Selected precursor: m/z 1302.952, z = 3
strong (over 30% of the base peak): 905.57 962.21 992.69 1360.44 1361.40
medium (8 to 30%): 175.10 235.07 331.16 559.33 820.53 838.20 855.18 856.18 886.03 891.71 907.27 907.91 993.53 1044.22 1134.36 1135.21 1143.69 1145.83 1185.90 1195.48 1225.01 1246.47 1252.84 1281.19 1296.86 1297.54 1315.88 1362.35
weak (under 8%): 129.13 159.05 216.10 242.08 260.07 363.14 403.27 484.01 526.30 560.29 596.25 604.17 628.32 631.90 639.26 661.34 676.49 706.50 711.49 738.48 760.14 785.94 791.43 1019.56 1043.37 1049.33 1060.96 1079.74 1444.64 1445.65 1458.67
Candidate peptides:
1. ASDDWWEGRHN(deam)GIDGLIPHQYIVVQDTEDGVVER [doubtful]
2. ASDDWWEGRHNGIDGLIPHQ(deam)YIVVQDTEDGVVER [doubtful]
The site of the modification is ambiguous.
Matched peaks for the leading candidate:
y1 +R 175.10
y3 +VE 403.27
y5 +GV 559.33
y9 1019.56
y11 +VQ 1246.47
y13 +IV 1458.67
y17^2+ 992.69
y18^2+ +I 1049.33
y20^2+ +GL 1134.36
b16^2+ 905.57
b17^2+ +I 962.21
b19^2+ +PH 1079.74
b20^2+ +Q 1143.69
b21^2+ +Y 1225.01
b25^2+ 1444.64
y5 M+1 560.29

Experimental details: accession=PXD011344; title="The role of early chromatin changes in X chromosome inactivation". The analysed material came from Mus musculus. Recorded for this sample: strain: TX1072 female embryonic stem cell line or derived clone; material: embryonic stem cell nuclear extract; extract: anti-FLAG immunoprecipitation, on-bead digest. Proteolytic enzyme: trypsin. Acquisition details: instrument Orbitrap Fusion, fragmentation HCD. Fragment masses are of low resolution, good to about 0.5 m/z.